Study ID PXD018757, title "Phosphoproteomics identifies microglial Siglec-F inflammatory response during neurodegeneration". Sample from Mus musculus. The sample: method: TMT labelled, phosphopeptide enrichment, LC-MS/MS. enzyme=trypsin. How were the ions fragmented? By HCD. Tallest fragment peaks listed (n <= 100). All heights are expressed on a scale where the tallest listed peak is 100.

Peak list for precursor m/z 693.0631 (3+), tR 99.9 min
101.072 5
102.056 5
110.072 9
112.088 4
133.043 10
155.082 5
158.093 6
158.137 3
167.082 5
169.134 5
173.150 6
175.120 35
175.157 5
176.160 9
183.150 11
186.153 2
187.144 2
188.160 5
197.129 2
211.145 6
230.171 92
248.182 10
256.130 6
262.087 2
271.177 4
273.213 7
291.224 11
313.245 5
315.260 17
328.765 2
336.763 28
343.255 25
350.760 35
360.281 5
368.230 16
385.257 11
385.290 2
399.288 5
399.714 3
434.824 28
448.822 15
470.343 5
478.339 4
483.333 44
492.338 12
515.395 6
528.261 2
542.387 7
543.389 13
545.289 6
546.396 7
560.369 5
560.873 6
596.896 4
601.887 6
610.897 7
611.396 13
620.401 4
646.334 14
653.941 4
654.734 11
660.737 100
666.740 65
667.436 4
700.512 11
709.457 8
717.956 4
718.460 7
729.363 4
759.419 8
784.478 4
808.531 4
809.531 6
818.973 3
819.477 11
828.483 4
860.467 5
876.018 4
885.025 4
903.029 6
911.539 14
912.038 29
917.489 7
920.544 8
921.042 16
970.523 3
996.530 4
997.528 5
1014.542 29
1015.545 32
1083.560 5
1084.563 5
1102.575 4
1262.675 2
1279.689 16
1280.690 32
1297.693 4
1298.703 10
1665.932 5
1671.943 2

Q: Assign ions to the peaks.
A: R-17 immonium = 112.088 | C(cam) immonium = 133.043 | y1-17 = 158.093 | y1 = 175.120 | tag ion = 230.171 | PGT internal = 256.130 | y2-17 = 271.177 | a1 = 315.260 | b1 = 343.255 | b2^2 = 350.760 | y3-17 = 368.230 | y3 = 385.257 | b3^2 = 399.288 | b4^2 = 448.822 | b5-98^2 = 483.333 | y4-17 = 528.261 | y4 = 545.289 | b7-98^2 = 560.369 | b7-98^2 iso1 = 560.873 | b8-98^2 = 610.897 | y5 = 646.334 | b9-98^2 = 667.436 | b2 = 700.512 | b10-98^2 = 717.956 | y6 = 759.419 | y13-98^2 = 818.973 | y7 = 860.467 | y8 = 917.489 | y9-18 = 996.530 | y9 = 1014.542 | y9 iso1 = 1015.545 | y10-98 = 1083.560 | y10-98 iso1 = 1084.563 | y12-98 = 1279.689

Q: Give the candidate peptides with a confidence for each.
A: [TMT6plex]-LK[TMT6plex]PVS[Phospho]PGTITC[Carbamidomethyl]PLR
Assignment confidence: 99%